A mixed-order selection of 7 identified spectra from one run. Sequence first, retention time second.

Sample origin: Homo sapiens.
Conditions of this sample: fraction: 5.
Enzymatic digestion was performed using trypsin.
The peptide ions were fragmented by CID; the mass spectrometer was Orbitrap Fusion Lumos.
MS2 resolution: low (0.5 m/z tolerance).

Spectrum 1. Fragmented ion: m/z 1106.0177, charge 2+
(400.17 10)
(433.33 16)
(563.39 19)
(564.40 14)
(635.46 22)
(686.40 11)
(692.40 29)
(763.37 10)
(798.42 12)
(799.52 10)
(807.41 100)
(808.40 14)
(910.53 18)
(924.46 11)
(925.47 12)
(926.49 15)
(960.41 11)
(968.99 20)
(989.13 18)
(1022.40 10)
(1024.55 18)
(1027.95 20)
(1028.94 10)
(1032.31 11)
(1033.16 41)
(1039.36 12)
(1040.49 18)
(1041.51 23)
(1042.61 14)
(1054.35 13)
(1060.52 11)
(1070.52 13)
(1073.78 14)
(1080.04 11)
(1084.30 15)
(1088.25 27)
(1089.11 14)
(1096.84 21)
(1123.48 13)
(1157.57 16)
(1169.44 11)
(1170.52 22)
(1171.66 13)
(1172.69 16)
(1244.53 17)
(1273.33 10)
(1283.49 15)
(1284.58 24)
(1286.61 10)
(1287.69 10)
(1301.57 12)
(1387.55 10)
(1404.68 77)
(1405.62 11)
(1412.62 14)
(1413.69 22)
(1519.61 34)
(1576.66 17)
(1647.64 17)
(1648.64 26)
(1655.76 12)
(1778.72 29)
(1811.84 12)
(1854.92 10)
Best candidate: [TMT6plex]-GLYEDC[Carbamidomethyl]SSC[Carbamidomethyl]FQAMGK[TMT6plex]
Assignment confidence: 99%
Fragment ions:
807.41  b5
1404.68  y10
1519.61  y11
692.40  b4
1778.72  b13
1648.64  y12
635.46  y4
563.39  b3
910.53  y6
1576.66  b11
1244.53  y9
1647.64  b12
1157.57  y8
433.33  y2
1283.49  b9-H2O
808.40  b5 13C
1054.35  b7
1070.52  y7
1123.48  b8-H2O
1811.84  y13
1301.57  b9
1405.62  y10 13C
763.37  y5
400.17  b2
1387.55  y10-NH3
Recorded at 80.9 min

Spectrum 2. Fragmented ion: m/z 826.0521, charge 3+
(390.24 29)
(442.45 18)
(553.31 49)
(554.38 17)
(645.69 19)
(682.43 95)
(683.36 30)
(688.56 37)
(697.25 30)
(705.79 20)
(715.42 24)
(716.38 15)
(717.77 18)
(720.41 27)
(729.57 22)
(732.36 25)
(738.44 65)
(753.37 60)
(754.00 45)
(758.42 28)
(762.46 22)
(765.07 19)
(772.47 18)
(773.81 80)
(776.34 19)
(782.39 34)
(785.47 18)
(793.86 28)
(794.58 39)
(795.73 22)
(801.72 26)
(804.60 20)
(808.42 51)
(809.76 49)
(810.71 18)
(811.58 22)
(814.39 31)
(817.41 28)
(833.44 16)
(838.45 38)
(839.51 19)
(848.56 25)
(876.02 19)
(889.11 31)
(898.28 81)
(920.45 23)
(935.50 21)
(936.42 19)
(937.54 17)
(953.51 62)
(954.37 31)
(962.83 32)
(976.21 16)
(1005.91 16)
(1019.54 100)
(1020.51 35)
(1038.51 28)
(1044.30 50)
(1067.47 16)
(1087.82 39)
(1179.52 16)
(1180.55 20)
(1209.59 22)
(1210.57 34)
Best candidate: [TMT6plex]-ASQSETSVC[Carbamidomethyl]SGSLDGVEYSQR
Assignment confidence: 99%
Fragment ions:
1019.54  b8
682.43  y5
898.28  b16++
953.51  y8
753.37  b13-H2O++
1044.30  b18++
553.31  y4
1087.82  b19++
838.45  y7
1020.51  b8 13C
1210.57  y11
962.83  b17++
954.37  y8 13C
889.11  b16-H2O++
683.36  y5 13C
390.24  y3
732.36  b5
848.56  b15++
715.42  b5-NH3
920.45  b7
762.46  b13++
729.57  y13++
935.50  y8-H2O
705.79  b12++
839.51  y7 13C
554.38  y4 13C
1179.52  b9
833.44  b6
Recorded at 52.5 min

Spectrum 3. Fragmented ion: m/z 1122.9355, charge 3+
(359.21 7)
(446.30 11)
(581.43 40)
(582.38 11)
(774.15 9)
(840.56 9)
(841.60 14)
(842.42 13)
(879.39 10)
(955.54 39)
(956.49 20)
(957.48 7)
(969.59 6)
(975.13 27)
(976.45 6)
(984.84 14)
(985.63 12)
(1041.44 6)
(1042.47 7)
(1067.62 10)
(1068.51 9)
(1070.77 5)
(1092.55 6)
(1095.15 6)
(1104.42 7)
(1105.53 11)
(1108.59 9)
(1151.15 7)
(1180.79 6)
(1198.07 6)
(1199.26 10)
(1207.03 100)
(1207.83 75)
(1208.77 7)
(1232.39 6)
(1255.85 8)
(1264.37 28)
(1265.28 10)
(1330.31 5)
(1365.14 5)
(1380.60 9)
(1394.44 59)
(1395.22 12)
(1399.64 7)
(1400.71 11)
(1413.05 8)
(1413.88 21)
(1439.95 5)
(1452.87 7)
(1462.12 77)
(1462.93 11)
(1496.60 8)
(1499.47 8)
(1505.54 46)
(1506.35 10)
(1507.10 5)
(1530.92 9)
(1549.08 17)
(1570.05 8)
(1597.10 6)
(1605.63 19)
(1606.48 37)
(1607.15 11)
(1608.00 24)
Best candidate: [TMT6plex]-ESPPTVDSTQQPNPLPLRLPEMEPLVPR
Assignment confidence: 99%
Fragment ions:
1207.03  y21++
581.43  y5
955.54  b7
1264.37  y22++
956.49  b7 13C
984.84  y17++
841.60  y7
446.30  b2
582.38  y5 13C
879.39  y15++
1199.26  b20++
1067.62  y9
840.56  b6
774.15  y13++
1413.05  y25++
359.21  b1
1399.64  b11
1042.47  b8
1597.10  b27++
1180.79  y10
Recorded at 125.1 min

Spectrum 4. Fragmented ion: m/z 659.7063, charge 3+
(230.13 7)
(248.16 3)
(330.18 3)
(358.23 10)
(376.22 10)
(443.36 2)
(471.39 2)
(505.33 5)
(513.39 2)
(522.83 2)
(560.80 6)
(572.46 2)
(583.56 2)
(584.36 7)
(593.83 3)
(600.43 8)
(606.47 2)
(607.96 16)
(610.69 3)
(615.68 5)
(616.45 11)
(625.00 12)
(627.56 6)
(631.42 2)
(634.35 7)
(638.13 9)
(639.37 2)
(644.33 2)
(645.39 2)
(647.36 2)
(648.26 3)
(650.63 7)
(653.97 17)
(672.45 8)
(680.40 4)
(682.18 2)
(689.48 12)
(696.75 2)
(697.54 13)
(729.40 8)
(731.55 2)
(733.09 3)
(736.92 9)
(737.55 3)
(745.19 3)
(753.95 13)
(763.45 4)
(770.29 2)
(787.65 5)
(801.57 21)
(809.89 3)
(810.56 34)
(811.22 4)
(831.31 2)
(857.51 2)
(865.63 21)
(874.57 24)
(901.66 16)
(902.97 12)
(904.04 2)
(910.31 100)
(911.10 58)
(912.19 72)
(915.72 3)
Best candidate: [TMT6plex]-QIEEQK[TMT6plex]EEEK[TMT6plex]
Assignment confidence: 99%
Fragment ions:
810.56  y9++
801.57  b9++ or y9-H2O++
653.97  prec-H2O+++
607.96  b6++
753.95  y8++
689.48  y7++
625.00  y6++
376.22  y1
358.23  b1
736.92  b8++
600.43  b3
729.40  b4
672.45  b7++
634.35  y3
560.80  y5++
505.33  y2
763.45  y4
330.18  a1
471.39  b2
572.46  a3
443.36  a2
857.51  b5
Recorded at 34.1 min

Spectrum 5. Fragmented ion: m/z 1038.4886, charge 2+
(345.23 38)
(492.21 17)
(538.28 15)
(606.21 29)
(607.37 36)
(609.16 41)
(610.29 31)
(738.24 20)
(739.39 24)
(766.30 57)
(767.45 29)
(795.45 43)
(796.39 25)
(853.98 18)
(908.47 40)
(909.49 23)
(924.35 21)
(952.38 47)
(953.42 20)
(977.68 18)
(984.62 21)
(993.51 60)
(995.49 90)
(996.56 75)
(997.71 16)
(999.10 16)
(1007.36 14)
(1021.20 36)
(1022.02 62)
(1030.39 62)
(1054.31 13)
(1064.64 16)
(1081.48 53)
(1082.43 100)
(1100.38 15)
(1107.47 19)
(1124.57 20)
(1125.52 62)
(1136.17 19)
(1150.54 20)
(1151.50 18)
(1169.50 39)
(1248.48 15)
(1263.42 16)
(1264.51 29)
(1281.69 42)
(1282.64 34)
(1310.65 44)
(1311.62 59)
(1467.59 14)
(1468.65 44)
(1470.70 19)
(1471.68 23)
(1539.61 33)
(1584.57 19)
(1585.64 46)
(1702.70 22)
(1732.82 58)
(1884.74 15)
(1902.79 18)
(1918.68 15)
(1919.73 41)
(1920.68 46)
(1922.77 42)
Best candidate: [TMT6plex]-DFNC[Carbamidomethyl]WESLGEAYLSR
Assignment confidence: 99%
Fragment ions:
995.49  y9
766.30  b4
1081.48  b6
952.38  b5
1310.65  y11
795.45  y7
1281.69  b8
609.16  y5
908.47  y8
345.23  b1
1282.64  b8 13C
606.21  b3
1264.51  b8-NH3
767.45  b4 13C
796.39  y7 13C
909.49  y8 13C
924.35  a5
1150.54  b7-H2O
1124.57  y10
953.42  b5 13C
738.24  y6 or a4
1470.70  y12
1107.47  y10-NH3
1584.57  y13
492.21  b2
1884.74  b14-NH3
538.28  y4
1467.59  b10
Recorded at 120.8 min

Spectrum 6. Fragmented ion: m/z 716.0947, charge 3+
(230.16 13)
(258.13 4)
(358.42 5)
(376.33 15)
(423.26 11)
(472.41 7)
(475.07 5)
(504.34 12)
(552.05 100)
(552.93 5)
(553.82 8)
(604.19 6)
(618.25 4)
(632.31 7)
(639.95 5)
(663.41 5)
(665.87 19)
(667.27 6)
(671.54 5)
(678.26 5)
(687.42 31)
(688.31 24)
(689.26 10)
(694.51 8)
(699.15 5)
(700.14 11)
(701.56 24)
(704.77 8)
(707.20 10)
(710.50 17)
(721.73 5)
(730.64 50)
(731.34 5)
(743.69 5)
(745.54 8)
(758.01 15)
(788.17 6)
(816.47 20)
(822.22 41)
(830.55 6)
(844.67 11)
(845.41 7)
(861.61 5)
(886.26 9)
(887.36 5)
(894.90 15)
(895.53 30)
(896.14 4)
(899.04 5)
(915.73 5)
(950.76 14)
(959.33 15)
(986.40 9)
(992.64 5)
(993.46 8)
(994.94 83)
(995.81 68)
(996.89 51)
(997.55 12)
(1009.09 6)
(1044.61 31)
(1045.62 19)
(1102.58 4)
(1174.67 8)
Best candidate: [TMT6plex]-QTLDELDK[TMT6plex]LQQK[TMT6plex]
Assignment confidence: 99%
Fragment ions:
552.05  y5++
730.64  y8++
822.22  b10++
687.42  b4
1044.61  b7
895.53  y11++
701.56  b8++
816.47  b5
665.87  y7++
1045.62  b7 13C
710.50  prec-H2O+++
376.33  y1
758.01  b9++
230.16  b2++
504.34  y2
844.67  y10++
886.26  b11++ or y11-H2O++
745.54  y4
632.31  y3
788.17  y9++
Recorded at 82.6 min

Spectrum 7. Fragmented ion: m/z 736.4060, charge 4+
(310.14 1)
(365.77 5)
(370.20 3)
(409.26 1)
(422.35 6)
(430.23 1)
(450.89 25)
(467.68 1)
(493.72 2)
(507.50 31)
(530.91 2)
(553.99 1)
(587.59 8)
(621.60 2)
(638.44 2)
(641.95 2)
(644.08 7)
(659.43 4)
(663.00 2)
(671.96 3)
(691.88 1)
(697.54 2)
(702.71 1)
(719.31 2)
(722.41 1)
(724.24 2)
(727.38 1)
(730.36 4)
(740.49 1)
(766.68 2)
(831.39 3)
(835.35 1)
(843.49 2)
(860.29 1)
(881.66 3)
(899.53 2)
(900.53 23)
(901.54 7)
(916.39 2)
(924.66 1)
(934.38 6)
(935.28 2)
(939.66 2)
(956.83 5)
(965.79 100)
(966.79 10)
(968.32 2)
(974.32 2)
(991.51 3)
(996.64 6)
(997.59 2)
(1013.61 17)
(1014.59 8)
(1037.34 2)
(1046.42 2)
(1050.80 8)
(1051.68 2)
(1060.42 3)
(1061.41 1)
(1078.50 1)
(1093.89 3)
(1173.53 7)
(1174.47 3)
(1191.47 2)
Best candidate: [TMT6plex]-VMAQALGIPATEC[Carbamidomethyl]EFVGSLPVIVVGR
Assignment confidence: 99%
Fragment ions:
965.79  y18++
507.50  b8++
450.89  b7++
900.53  b7
1013.61  b8
1014.59  b8 13C
1050.80  y20++
901.54  b7 13C
730.36  b5
659.43  b4
881.66  y16++
Recorded at 156.8 min